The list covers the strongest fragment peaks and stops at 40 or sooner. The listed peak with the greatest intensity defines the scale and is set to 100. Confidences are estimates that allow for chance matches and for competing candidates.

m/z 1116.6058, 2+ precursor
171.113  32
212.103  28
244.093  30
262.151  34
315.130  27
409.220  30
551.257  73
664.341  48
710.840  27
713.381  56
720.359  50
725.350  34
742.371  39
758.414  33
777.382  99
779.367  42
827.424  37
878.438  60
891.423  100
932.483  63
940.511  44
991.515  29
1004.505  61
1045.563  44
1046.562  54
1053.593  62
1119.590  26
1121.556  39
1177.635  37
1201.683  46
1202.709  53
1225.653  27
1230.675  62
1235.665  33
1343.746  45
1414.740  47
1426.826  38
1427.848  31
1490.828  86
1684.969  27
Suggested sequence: AVANETGVFLILINGPEIM(+15.99)SK
Estimated confidence: 0.90
Other possibilities: none in contention
Intensity explained: 45%
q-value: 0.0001
Protein: Cdc48-like protein, putative (EHI_176970, C4LY22)
Organism: Entamoeba histolytica
Interpreted peaks: y6 (720.359), y7 (777.382), y8 (891.423), y9 (1004.505), y11 (1230.675), y13 (1490.828), b2 (171.113), b8 (742.371), y7-CH4SO (713.381), y8-CH4SO (827.424), y9-CH4SO (940.511), y10-CH4SO (1053.593), y13-CH4SO (1426.826), b8-NH3 (725.350), internal ANE (315.130)

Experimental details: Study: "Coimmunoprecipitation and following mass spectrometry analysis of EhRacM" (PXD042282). In terms of species, the sample is from Entamoeba histolytica HM-1:IMSS. The sample: strain: HM-1:IMSS; material: trophozoites; genotype: HA-EhRacM overexpression; treatment: DSP crosslinking; medium: BIS medium; extract: anti-HA co-immunoprecipitation eluate. Cleaved with trypsin. Which instrument? Orbitrap Fusion Lumos.